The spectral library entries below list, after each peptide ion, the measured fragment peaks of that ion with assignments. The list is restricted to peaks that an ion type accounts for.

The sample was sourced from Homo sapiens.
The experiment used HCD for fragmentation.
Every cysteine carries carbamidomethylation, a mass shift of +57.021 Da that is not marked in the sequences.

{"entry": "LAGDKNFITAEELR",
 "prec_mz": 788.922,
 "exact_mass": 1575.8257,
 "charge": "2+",
 "ions": [[120.080, 26, "imm F"], [157.133, 49, "a2"], [175.119, 100, "y1"], [185.129, 33, "b2"], [242.150, 32, "b3"], [244.093, 13, "internal AGD"], [288.203, 88, "y2"], [357.177, 34, "b4"], [372.189, 15, "internal AGDK"], [417.249, 26, "y3"], [546.295, 25, "y4"], [581.313, 19, "b6-H2O"]]}
Assignment confidence: 99%

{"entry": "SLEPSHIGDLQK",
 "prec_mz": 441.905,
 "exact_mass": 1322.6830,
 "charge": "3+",
 "ions": [[110.072, 6, "imm H"], [129.103, 19, "y1-H2O"], [130.087, 9, "y1-NH3"], [147.114, 11, "y1"], [173.130, 100, "a2"], [201.125, 22, "b2"], [215.140, 4, "internal LE-CO"], [225.099, 2, "internal SH"], [242.150, 2, "internal LQ"], [243.135, 2, "internal LE"], [257.161, 3, "y2-H2O"], [258.145, 7, "y2-NH3"], [275.172, 4, "y2"], [286.141, 2, "internal IGD"], [304.144, 4, "internal PSH-H2O"], [322.152, 4, "internal PSH"], [388.256, 8, "y3"], [405.729, 12, "y7++"], [423.202, 4, "internal HIGD"], [435.236, 2, "internal PSHI"], [449.246, 8, "y8++"], [488.767, 2, "y9-H2O++"], [497.773, 25, "y9++"], [503.287, 2, "y4"], [543.276, 2, "y5-NH3"], [553.289, 39, "y10-H2O++"], [560.307, 21, "y5"], [562.295, 4, "y10++"], [607.290, 2, "internal PSHIGD"], [673.391, 13, "y6"], [810.450, 4, "y7"], [897.485, 5, "y8"]]}
Assignment confidence: 99%